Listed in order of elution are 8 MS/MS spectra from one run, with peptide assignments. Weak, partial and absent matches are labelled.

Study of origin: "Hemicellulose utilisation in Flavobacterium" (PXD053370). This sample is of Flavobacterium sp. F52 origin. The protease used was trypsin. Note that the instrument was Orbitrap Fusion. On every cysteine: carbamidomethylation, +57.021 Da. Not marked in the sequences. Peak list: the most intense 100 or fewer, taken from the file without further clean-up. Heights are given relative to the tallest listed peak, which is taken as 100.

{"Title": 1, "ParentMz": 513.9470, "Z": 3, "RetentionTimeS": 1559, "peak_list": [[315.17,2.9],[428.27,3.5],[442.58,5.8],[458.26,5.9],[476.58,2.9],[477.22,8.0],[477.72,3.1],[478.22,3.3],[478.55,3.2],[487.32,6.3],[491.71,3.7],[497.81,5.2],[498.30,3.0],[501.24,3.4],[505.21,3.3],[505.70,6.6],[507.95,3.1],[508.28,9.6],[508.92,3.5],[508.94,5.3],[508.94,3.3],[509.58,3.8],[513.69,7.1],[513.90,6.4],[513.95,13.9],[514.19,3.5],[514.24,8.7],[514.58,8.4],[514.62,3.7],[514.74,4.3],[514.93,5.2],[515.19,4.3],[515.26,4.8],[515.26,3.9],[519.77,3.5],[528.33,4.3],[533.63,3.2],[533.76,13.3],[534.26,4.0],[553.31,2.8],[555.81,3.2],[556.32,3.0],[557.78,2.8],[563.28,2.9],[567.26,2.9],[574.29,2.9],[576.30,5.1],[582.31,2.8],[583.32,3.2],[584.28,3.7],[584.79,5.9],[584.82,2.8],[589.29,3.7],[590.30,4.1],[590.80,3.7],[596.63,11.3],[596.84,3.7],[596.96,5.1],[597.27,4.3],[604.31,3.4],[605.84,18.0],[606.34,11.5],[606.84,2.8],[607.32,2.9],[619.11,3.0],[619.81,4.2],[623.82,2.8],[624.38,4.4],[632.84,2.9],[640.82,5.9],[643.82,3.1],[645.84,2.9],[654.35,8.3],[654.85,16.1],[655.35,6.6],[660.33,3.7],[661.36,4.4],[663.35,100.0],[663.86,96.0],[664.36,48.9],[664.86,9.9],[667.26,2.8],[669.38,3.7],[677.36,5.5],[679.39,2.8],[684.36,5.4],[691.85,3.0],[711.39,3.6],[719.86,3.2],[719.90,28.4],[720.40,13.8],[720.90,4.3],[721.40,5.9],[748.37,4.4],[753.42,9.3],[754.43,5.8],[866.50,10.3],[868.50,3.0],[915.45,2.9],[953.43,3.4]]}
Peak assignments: 487.32 (y4), 624.38 (y5), 753.42 (y6), 866.50 (y7), 497.81 (y8++), 605.84 (y10++), 663.35 (y11++), 719.90 (y12++), 584.28 (b10++), 640.82 (b11++), 596.84 (y10-H2O++), 654.35 (y11-H2O++), 654.85 (y11-NH3++), 711.39 (y12-NH3++), 507.95 (precursor-H2O+++), 508.28 (precursor-NH3+++), 513.95 (precursor+++), 458.26 (int TDKI), 606.34 (y10++ 13C), 606.84 (y10++ 13C2), 655.35 (y11-NH3++ 13C), 663.86 (y11++ 13C), 664.36 (y11++ 13C2), 664.86 (y11++ 13C3), 720.40 (y12++ 13C), 720.90 (y12++ 13C2), 721.40 (y12++ 13C3), 754.43 (y6 13C)
Assignment: TLDTDKIEHNILK
Confidence in the match: 0.99

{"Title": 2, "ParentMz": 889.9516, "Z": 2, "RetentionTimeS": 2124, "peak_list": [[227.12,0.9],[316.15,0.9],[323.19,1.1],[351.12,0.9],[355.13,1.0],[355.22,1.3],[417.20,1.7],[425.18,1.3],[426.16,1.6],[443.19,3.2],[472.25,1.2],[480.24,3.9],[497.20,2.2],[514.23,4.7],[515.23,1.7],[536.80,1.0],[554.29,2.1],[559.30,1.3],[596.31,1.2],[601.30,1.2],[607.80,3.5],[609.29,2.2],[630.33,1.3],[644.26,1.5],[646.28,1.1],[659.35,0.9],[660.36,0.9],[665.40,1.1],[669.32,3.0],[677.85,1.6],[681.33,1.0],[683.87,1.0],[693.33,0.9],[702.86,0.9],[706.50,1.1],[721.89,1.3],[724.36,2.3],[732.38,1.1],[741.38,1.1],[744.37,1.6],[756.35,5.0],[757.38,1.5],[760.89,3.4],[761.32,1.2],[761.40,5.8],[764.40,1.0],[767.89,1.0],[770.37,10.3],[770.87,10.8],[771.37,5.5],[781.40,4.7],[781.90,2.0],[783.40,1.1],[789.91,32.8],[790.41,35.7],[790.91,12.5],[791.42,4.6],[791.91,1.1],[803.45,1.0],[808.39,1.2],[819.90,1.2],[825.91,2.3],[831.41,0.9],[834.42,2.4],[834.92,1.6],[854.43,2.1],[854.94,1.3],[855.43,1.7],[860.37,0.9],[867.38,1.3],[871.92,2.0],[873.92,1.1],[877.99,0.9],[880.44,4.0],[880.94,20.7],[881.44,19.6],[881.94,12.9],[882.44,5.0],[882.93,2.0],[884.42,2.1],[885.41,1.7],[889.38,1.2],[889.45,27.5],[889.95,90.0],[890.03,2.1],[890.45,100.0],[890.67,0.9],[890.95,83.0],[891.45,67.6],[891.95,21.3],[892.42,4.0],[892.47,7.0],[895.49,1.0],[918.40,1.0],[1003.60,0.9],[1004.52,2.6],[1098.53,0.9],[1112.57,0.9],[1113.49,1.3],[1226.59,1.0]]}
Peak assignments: 480.24 (y4), 609.29 (y5), 756.35 (y6), 884.42 (y7), 741.38 (y12++), 789.91 (y13++), 854.43 (y14++), 554.29 (b5), 669.32 (b6), 895.49 (b8), 867.38 (y7-NH3), 732.38 (y12-H2O++), 781.40 (y13-NH3++), 808.39 (b14-NH3++), 880.94 (precursor-H2O++), 889.95 (precursor++), 781.90 (y13-NH3++ 13C), 790.41 (y13++ 13C), 790.91 (y13++ 13C2), 791.42 (y13++ 13C3), 881.44 (precursor-H2O++ 13C), 881.94 (precursor-H2O++ 13C2), 882.44 (precursor-H2O++ 13C3), 890.45 (precursor++ 13C), 890.95 (precursor++ 13C2), 891.45 (precursor++ 13C3)
Assignment: AEPQKDLIQFEDFAK
Confidence in the match: 0.99

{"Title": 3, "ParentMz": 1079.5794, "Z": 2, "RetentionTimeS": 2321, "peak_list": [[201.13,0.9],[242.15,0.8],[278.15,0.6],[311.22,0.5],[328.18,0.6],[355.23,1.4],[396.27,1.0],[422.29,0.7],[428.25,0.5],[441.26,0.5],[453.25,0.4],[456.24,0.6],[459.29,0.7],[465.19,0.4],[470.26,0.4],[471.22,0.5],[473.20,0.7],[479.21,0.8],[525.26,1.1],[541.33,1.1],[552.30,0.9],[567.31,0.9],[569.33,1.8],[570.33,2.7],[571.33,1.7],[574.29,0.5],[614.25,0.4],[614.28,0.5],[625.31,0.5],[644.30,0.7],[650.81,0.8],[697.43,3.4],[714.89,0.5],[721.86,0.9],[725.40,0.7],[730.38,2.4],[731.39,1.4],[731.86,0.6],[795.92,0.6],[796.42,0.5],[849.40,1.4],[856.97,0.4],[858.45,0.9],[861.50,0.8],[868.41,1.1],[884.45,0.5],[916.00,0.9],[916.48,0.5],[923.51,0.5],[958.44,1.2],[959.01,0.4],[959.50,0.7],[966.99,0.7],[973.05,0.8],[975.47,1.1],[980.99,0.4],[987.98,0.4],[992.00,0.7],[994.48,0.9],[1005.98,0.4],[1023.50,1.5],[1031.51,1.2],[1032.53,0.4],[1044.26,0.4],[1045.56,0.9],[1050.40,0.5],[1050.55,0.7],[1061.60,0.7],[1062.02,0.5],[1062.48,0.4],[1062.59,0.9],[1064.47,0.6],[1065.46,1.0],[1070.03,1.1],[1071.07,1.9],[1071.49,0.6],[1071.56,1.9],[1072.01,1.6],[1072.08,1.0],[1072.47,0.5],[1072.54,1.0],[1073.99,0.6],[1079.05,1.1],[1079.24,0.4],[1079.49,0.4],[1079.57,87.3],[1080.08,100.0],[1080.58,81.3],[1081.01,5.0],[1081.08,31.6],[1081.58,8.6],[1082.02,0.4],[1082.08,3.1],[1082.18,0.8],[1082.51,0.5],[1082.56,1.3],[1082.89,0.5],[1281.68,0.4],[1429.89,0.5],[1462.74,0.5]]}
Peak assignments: 730.38 (y6), 916.00 (y15++), 328.18 (b3), 456.24 (b4), 569.33 (b5), 697.43 (b6), 923.51 (b8), 714.89 (b12++), 884.45 (b15++), 552.30 (b5-NH3), 428.25 (a4), 541.33 (a5), 1071.07 (precursor-NH3++), 1079.57 (precursor++), 731.39 (y6 13C), 1080.08 (precursor++ 13C), 1080.58 (precursor++ 13C2), 1081.08 (precursor++ 13C3)
Assignment: DVLQLKPETLQYPQNFPK
Confidence in the match: 0.90

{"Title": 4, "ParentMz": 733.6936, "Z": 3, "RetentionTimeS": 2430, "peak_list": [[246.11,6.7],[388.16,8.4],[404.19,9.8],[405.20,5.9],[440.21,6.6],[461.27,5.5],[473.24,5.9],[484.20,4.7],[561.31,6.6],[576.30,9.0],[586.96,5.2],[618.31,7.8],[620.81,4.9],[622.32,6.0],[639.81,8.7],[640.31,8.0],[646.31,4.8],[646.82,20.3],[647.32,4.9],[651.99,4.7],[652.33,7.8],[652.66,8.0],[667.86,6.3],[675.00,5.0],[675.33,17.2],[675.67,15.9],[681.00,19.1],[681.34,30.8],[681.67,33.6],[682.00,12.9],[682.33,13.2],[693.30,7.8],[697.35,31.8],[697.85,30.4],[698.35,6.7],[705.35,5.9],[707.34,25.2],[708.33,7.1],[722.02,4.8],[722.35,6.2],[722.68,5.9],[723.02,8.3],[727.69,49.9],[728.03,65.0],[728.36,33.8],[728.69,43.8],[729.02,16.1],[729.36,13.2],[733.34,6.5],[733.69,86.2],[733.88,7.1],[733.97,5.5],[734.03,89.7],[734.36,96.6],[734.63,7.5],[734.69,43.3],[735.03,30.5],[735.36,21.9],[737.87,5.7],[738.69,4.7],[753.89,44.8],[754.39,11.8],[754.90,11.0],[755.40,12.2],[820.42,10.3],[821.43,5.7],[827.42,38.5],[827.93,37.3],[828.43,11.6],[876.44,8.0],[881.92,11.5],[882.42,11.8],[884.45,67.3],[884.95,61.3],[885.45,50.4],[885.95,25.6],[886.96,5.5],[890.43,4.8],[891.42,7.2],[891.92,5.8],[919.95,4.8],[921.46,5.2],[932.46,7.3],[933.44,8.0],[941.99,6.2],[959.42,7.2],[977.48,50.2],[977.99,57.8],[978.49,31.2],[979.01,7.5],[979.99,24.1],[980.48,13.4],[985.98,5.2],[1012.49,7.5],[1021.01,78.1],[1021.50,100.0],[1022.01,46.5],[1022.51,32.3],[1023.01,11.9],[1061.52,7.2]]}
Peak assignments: 461.27 (y4), 576.30 (y5), 707.34 (y6), 820.42 (y7), 921.46 (y8), 618.31 (y11++), 646.82 (y12++), 697.35 (y13++), 753.89 (y14++), 827.42 (y15++), 884.45 (y16++), 977.48 (y17++), 651.99 (y17+++), 1021.01 (y18++), 681.00 (y18+++), 246.11 (b3), 693.30 (b6), 639.81 (b12++), 1012.49 (y18-NH3++), 681.34 (b13-H2O++), 737.87 (b14-H2O++), 727.69 (precursor-H2O+++), 733.69 (precursor+++), 388.16 (int SWN), 473.24 (int IMDL), 640.31 (b12++ 13C), 647.32 (y12++ 13C), 652.33 (y17+++ 13C), 652.66 (y17+++ 13C2), 697.85 (y13++ 13C), 698.35 (y13++ 13C2), 708.33 (y6 13C), 728.03 (precursor-H2O+++ 13C), 728.36 (precursor-H2O+++ 13C2), 728.69 (precursor-H2O+++ 13C3), 734.03 (precursor+++ 13C), 734.36 (precursor+++ 13C2), 734.69 (precursor+++ 13C3), 754.39 (y14++ 13C), 754.90 (y14++ 13C2), 755.40 (y14++ 13C3), 827.93 (y15++ 13C), 828.43 (y15++ 13C2), 884.95 (y16++ 13C), 885.45 (y16++ 13C2), 885.95 (y16++ 13C3), 977.99 (y17++ 13C), 978.49 (y17++ 13C2), 1021.50 (y18++ 13C), 1022.01 (y18++ 13C2), 1022.51 (y18++ 13C3)
Assignment: SASWNFLTGDKATIMDLSNK
Confidence in the match: 0.99

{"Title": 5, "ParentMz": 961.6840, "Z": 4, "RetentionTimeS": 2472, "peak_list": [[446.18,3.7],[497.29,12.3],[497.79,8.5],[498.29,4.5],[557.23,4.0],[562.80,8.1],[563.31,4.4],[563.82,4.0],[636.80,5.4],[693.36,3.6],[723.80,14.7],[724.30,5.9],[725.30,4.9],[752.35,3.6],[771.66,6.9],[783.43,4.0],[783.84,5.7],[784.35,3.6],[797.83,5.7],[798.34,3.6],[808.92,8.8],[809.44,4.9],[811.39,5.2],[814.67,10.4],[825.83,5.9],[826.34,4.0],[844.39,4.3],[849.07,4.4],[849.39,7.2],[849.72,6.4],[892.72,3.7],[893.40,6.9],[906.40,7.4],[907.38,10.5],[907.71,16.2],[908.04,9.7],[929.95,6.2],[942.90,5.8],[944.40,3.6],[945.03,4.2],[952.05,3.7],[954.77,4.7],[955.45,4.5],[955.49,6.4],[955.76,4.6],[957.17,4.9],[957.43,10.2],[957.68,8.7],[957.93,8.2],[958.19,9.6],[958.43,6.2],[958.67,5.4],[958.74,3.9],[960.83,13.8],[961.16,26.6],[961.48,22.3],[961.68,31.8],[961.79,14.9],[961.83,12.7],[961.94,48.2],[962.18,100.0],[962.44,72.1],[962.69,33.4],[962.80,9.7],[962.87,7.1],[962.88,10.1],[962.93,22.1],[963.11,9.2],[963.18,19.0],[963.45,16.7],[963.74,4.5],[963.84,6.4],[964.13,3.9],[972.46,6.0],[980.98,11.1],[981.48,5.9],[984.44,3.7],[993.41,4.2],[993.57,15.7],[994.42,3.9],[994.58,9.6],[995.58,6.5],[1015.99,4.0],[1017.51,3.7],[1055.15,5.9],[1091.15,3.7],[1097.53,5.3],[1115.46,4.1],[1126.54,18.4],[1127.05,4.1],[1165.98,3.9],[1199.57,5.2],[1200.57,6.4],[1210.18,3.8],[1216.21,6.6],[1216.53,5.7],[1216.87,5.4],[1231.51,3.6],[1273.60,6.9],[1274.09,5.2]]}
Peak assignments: 783.43 (y7), 993.57 (y9), 497.29 (y9++), 562.80 (y10++), 693.36 (y12++), 929.95 (y16++), 1015.99 (y18++), 1097.53 (y19++), 1199.57 (y21++), 849.07 (y22+++), 892.72 (y23+++), 811.39 (b8), 723.80 (b14++), 825.83 (b16++), 907.38 (b17++), 942.90 (b18++), 993.41 (b19++), 957.17 (precursor-H2O++++), 957.43 (precursor-NH3++++), 961.68 (precursor++++), 446.18 (int TNET), 497.79 (y9++ 13C), 563.31 (y10++ 13C), 724.30 (b14++ 13C), 826.34 (b16++ 13C), 957.68 (precursor-NH3++++ 13C), 957.93 (precursor-NH3++++ 13C2), 958.19 (precursor-NH3++++ 13C3), 961.94 (precursor++++ 13C), 962.18 (precursor++++ 13C2), 962.44 (precursor++++ 13C3), 994.58 (y9 13C), 995.58 (y9 13C2)
Assignment: AKPEEQGAGDQGMM[Oxidation]FGYATNETENFMPLALDLSHK
Confidence in the match: 0.50
Not ruled out: AKPEEQGAGDQGM[Oxidation]MFGYATNETENFMPLALDLSHK [0.35]

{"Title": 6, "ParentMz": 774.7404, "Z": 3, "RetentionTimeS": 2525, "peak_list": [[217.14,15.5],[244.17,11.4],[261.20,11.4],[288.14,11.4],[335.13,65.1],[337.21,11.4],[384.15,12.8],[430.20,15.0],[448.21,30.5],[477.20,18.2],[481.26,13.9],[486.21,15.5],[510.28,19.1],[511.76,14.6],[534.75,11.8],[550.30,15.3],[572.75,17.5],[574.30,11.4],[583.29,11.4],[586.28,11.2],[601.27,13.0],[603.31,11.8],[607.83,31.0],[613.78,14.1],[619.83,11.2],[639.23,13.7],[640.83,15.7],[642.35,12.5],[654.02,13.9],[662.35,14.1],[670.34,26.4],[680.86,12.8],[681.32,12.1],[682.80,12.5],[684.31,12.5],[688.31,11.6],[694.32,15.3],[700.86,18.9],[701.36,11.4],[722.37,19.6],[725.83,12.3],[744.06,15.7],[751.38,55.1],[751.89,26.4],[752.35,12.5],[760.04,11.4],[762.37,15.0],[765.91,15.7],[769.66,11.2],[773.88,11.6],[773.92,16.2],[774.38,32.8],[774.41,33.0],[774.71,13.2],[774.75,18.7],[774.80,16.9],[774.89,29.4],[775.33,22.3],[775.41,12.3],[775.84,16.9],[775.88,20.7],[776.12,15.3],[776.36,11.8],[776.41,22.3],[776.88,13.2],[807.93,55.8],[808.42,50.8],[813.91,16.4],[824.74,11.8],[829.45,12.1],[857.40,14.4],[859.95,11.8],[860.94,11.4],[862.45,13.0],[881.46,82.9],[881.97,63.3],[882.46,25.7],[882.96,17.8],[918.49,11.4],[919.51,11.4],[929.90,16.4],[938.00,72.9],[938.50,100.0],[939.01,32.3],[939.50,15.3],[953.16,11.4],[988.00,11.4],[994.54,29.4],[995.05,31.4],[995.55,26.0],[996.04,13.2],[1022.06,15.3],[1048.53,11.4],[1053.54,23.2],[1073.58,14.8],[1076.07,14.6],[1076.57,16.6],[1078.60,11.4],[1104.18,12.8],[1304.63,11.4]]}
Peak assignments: 607.83 (y11++), 700.86 (y13++), 751.38 (y14++), 807.93 (y15++), 881.46 (y16++), 938.00 (y17++), 994.54 (y18++), 1076.07 (y19++), 335.13 (b3), 448.21 (b4), 430.20 (b4-H2O), 701.36 (y13++ 13C), 751.89 (y14++ 13C), 881.97 (y16++ 13C), 882.46 (y16++ 13C2), 882.96 (y16++ 13C3), 938.50 (y17++ 13C), 995.05 (y18++ 13C), 995.55 (y18++ 13C2), 1076.57 (y19++ 13C)
Assignment: GNYLLFLTADHAGAENVIYLK
Confidence in the match: 0.90

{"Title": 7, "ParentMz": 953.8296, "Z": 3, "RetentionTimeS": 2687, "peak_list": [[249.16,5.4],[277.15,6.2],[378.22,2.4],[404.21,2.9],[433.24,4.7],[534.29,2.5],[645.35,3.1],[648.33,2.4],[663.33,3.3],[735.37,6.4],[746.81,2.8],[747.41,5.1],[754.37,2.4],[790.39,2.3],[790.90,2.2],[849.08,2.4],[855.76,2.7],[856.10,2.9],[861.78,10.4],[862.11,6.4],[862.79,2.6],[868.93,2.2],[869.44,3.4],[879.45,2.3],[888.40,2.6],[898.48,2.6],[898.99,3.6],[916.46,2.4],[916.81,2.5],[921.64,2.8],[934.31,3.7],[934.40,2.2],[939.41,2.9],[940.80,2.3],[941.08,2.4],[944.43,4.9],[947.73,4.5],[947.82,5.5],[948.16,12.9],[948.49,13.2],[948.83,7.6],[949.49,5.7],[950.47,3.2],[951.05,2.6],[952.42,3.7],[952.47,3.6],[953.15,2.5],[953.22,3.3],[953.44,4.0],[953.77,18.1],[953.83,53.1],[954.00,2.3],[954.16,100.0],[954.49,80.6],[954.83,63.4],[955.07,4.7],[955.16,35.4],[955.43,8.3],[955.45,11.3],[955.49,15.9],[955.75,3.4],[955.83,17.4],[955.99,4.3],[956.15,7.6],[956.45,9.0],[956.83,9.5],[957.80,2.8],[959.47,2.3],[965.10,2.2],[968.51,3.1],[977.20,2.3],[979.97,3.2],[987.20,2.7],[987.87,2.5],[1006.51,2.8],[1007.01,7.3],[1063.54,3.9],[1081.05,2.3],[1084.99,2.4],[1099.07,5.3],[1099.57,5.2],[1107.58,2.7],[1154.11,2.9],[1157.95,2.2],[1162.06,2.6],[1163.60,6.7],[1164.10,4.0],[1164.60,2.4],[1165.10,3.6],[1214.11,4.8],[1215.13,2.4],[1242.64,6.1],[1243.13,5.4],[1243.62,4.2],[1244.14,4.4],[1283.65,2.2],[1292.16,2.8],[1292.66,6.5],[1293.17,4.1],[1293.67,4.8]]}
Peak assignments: 404.21 (y3), 648.33 (y5), 735.37 (y6), 1099.07 (y20++), 1163.60 (y21++), 1214.11 (y22++), 1242.64 (y23++), 1292.16 (y24++), 861.78 (y24+++), 277.15 (b2), 433.24 (b4), 534.29 (b5), 663.33 (b6), 950.47 (b9), 1006.51 (b19++), 1283.65 (y24-NH3++), 1154.11 (b22-H2O++), 249.16 (a2), 947.82 (precursor-H2O+++), 948.16 (precursor-NH3+++), 953.83 (precursor+++), 862.11 (y24+++ 13C), 948.49 (precursor-NH3+++ 13C), 948.83 (precursor-NH3+++ 13C2), 954.16 (precursor+++ 13C), 954.49 (precursor+++ 13C2), 954.83 (precursor+++ 13C3), 1099.57 (y20++ 13C), 1164.10 (y21++ 13C), 1164.60 (y21++ 13C2), 1165.10 (y21++ 13C3), 1292.66 (y24++ 13C), 1293.17 (y24++ 13C2), 1293.67 (y24++ 13C3)
Assignment: IYVGTESSIDSSKPIASYLISLMEQK
Confidence in the match: 0.90

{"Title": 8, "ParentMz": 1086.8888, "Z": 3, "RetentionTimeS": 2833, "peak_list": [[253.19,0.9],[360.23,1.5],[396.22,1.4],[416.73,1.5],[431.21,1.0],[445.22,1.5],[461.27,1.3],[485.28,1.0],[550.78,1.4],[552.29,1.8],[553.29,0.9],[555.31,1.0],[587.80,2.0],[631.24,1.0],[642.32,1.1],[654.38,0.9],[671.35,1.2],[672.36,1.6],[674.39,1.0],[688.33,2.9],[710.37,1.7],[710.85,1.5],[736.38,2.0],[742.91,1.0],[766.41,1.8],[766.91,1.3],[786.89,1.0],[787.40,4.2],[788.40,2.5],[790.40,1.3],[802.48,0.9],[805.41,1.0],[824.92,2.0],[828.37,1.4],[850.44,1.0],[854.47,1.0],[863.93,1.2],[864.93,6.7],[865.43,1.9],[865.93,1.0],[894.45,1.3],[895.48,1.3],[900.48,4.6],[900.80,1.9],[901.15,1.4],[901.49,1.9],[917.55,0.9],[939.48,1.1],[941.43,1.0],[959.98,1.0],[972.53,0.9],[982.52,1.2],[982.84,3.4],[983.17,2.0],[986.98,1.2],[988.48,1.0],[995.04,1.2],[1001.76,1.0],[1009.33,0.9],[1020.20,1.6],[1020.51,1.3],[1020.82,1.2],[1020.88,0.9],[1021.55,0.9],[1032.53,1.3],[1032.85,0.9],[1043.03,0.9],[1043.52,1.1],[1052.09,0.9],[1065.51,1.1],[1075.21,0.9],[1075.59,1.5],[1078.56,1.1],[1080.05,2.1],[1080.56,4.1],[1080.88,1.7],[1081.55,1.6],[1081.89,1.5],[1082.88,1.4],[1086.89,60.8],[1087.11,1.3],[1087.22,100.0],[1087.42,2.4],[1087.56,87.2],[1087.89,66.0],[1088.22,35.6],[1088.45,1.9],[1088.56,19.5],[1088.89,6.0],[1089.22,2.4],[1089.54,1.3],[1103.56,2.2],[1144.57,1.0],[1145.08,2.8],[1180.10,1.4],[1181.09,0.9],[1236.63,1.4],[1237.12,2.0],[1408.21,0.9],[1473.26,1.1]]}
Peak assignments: 360.23 (y3), 461.27 (y4), 674.39 (y6), 802.48 (y7), 1032.53 (y9), 1103.56 (y10), 552.29 (y10++), 587.80 (y11++), 766.41 (y14++), 1080.05 (y20++), 1144.57 (y21++), 1180.10 (y22++), 1236.63 (y23++), 1473.26 (y27++), 1020.20 (y28+++), 445.22 (b4), 688.33 (b6), 787.40 (b7), 900.48 (b8), 550.78 (b10++), 671.35 (b12++), 1043.03 (b19++), 1078.56 (b20++), 850.44 (y16-H2O++), 1086.89 (precursor+++), 788.40 (b7 13C), 901.49 (b8 13C), 1087.22 (precursor+++ 13C), 1087.56 (precursor+++ 13C2), 1087.89 (precursor+++ 13C3), 1237.12 (y23++ 13C)
Assignment: AEIMDKVIAELQEAADLMLAADDKNVTVNK
Confidence in the match: 0.99